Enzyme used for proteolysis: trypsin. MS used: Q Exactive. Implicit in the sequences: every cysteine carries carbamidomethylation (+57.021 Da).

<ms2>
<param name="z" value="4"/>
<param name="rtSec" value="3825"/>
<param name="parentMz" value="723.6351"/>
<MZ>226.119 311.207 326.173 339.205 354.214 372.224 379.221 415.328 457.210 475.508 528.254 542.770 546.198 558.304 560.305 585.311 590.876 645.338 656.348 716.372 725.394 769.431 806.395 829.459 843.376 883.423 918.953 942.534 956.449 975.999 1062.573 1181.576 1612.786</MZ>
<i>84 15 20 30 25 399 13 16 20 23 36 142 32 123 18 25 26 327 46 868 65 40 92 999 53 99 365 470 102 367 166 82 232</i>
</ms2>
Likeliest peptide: GPSGSCPSILKPDLMAPGALILASWPQK (firm)
PTMs: only the fixed ones | Molecular formula: C130H211N33O37S2 | Calculated monoisotopic mass: 2890.5085 Da | Bond coverage: 13 of 27
Peaks accounted for: 372.224: y(3); 558.304: y(4); 645.338: y(5); 716.372: y(6); 829.459: y(7); 942.534: y(8); 546.198: b(6); 843.376: b(9); 956.449: b(10); 542.770: b(11) 2+; 806.395: b(16) 2+; 883.423: b(18) 2+; 918.953: b(19) 2+; 354.214: y(3)-H2O; 226.119: internal PQ; 326.173: internal PDL; 339.205: internal PGAL; 457.210: internal PDLM